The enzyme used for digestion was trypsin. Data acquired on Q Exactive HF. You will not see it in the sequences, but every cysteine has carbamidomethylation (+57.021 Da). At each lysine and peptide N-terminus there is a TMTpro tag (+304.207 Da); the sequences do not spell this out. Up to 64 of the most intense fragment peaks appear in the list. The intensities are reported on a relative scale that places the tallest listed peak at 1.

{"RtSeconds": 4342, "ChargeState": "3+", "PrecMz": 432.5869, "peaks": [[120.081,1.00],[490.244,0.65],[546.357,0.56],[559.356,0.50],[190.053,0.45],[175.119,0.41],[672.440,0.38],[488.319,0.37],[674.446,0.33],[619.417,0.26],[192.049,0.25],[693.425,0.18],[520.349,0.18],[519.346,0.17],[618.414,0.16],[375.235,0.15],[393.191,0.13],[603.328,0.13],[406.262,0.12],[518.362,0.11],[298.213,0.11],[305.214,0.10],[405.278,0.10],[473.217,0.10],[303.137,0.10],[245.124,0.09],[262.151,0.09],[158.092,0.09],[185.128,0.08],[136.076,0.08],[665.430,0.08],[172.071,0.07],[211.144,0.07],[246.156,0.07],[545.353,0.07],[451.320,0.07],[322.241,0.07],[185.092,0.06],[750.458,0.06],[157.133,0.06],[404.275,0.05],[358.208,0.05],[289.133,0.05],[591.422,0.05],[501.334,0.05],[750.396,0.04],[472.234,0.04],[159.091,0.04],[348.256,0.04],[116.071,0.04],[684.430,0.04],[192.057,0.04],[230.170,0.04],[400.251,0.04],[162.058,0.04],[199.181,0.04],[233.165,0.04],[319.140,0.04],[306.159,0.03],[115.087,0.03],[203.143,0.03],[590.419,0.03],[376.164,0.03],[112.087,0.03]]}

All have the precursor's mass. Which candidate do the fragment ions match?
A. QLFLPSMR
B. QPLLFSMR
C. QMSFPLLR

Choice A (QLFLPSMR).

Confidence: 99%
Peak labels:
175.119 y1
306.159 y2
393.191 y3
490.244 y4
603.328 y5
750.396 y6
546.357 b2
693.425 b3
158.092 y1-NH3
289.133 y2-NH3
376.164 y3-NH3
472.234 y4-H2O
473.217 y4-NH3
405.278 a1
518.362 a2
665.430 a3
185.092 int PS
211.144 int LP
112.087 imm R-NH3
120.081 imm F
305.214 tag ion